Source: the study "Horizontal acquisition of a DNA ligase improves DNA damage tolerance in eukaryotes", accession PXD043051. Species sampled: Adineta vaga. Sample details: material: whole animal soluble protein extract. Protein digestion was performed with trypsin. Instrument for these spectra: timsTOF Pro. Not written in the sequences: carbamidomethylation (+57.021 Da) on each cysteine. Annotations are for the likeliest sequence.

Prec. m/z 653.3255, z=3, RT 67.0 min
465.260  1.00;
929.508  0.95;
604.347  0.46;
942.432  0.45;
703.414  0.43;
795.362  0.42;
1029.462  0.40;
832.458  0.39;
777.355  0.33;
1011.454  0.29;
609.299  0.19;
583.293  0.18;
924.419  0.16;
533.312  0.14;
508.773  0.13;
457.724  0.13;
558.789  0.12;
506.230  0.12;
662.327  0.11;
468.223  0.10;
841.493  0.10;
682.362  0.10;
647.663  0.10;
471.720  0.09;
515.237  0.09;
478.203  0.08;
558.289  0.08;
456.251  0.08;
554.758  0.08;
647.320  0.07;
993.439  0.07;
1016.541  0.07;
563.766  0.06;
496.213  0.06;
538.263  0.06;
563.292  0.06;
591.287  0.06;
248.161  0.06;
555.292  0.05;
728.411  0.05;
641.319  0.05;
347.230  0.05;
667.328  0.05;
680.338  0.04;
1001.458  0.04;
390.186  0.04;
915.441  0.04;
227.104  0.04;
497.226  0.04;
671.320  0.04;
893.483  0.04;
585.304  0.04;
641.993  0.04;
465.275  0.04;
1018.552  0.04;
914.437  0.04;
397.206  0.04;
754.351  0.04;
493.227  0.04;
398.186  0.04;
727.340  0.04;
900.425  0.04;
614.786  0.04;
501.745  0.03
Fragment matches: 248.161 -> y(2), 347.230 -> y(3), 533.312 -> y(4), 604.347 -> y(5), 703.414 -> y(6), 832.458 -> y(7), 929.508 -> y(8), 465.260 -> y(8)++, 1016.541 -> y(9), 508.773 -> y(9)++, 496.213 -> b(4), 609.299 -> b(5), 680.338 -> b(6), 795.362 -> b(7), 398.186 -> b(7)++, 942.432 -> b(8), 471.720 -> b(8)++, 1029.462 -> b(9), 515.237 -> b(9)++, 563.766 -> b(10)++, 456.251 -> y(8)-H2O++, 478.203 -> b(4)-H2O, 591.287 -> b(5)-H2O, 662.327 -> b(6)-H2O, 777.355 -> b(7)-H2O, 924.419 -> b(8)-H2O, 1011.454 -> b(9)-H2O, 506.230 -> b(9)-H2O++, 554.758 -> b(10)-H2O++, 468.223 -> a(4), 914.437 -> a(8), 647.320 -> parent-H2O+++, 227.104 -> internal PE, 397.206 -> internal PEVA, 915.441 -> a(8) isotope
Top hit: EQTHIADFSPEVAWVTK
Confidence: very strong
Alternatives: n/a
Modified residues: none
Formula: C89H132N22O28
Matched intensity: 80%
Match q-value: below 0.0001
Residues the ladder does not order: E1-H4, T16-K17